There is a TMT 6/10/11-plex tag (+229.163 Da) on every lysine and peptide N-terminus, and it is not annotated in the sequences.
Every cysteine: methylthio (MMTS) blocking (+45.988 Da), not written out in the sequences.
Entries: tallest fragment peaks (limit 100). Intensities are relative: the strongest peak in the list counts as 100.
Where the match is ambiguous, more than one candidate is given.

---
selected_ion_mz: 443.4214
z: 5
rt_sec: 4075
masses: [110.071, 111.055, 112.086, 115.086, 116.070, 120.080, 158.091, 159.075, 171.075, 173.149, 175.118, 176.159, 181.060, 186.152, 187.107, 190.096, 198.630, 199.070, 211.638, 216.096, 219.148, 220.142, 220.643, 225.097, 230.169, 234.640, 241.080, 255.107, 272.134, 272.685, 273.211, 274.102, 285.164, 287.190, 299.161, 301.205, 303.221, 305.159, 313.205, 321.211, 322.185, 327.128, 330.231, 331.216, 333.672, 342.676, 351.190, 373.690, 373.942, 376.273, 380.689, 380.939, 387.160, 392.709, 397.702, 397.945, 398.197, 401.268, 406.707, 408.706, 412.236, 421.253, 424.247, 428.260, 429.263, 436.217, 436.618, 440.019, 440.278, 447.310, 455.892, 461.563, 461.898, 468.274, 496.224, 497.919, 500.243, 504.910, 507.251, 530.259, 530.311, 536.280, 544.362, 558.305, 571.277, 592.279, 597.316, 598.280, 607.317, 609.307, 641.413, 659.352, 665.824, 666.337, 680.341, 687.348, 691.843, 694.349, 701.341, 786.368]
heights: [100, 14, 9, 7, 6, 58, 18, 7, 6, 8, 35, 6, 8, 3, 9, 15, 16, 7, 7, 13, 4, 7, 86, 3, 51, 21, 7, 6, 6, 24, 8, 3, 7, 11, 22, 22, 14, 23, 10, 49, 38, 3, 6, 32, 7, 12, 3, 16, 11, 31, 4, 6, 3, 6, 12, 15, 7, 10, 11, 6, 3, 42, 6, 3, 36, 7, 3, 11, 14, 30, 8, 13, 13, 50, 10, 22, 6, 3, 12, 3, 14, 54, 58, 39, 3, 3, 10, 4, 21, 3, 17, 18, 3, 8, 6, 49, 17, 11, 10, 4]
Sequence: THESQALDRDHSADVFR, probability 99%
Formula: C90[13C]4H146N29[15N]O32; Theoretical neutral mass: 2212.0824 Da; Explained intensity: 50%; Precursor neutral mass: 2212.071 Da
Annotated peaks: 110.07 = immonium H, 120.08 = immonium F, 536.28 = y4, 230.17 = cleaved tag, 468.27 = b2, 421.25 = y3, 322.19 = y2, 175.12 = y1, 331.22 = b1, 305.16 = y2-NH3, 299.16 = b3++, 607.32 = y5, 234.64 = b2++, 158.09 = y1-NH3, 691.84 = b10++, 303.22 = a1, 440.28 = a2, 461.90 = b10+++ isotope, 461.56 = b10+++, 216.10 = internal SQ, 342.68 = b4++, 397.70 = b5-H2O++, 507.25 = b11+++, 694.35 = y6, 406.71 = b5++, 440.02 = prec-NH3^5, 496.22 = internal RDHS, 701.34 = y12++, 597.32 = b3, 112.09 = immonium R-NH3, 666.34 = b4-H2O, 333.67 = b4-H2O++, 159.08 = internal SA, 398.20 = b5-NH3++, 272.13 = internal DR, 500.24 = internal LDRD, 598.28 = b14+++, 225.10 = internal HS, 665.82 = y11++, 387.16 = internal DRD, 274.10 = internal SAD

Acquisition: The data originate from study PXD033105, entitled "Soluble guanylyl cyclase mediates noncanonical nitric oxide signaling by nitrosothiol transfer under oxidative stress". Species in the dataset: Mus musculus and Rattus norvegicus. Proteins were digested with trypsin. Run on Q Exactive HF.